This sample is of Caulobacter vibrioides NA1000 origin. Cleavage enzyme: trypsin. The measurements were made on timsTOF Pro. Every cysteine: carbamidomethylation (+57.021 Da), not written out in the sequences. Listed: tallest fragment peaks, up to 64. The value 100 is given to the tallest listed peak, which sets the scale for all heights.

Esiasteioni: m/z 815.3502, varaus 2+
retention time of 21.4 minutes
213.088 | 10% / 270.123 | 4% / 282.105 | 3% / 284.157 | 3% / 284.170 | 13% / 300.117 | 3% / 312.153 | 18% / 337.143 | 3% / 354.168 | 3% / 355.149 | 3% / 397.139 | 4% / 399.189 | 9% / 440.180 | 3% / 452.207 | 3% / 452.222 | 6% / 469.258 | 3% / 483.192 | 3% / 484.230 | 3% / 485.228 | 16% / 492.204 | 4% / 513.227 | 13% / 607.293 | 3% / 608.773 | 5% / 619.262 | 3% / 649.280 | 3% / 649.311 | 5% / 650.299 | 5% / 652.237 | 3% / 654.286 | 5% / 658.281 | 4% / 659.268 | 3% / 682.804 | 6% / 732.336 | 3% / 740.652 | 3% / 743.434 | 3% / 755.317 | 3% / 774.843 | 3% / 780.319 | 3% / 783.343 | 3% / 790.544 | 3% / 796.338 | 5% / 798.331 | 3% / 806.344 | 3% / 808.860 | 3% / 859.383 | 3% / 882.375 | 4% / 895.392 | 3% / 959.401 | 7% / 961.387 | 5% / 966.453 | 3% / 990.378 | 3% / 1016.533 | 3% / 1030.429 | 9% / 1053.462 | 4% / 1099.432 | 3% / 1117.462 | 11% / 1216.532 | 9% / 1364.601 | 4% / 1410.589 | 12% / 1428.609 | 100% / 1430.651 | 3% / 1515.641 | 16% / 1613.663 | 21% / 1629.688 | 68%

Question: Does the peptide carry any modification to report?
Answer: Yes, it is modified: oxidation on M9.

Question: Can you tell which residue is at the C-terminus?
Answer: Lysine, K.

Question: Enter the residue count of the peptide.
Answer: It contains 14 residues.

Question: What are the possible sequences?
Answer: NSPDVSAYM(ox)YSDHK
Conf.: confident
Other candidates: none

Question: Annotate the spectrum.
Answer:
213.088  internal-PD
282.105  b3-NH3
284.170  y2
300.117  internal-SPD
312.153  internal-PDV
397.139  b4-NH3
399.189  internal-SPDV
513.227  b5
608.773  y10(2+)
732.336  y6-CH4SO
783.343  precursor-CH4SO(2+)
796.338  y6
806.344  precursor-H2O(2+)
895.392  y7-CH4SO
959.401  y7
1030.429  y8
1053.462  y9-CH4SO
1099.432  y9-H2O
1117.462  y9
1216.532  y10
1410.589  y12-H2O
1428.609  y12
1515.641  y13
1629.688  precursor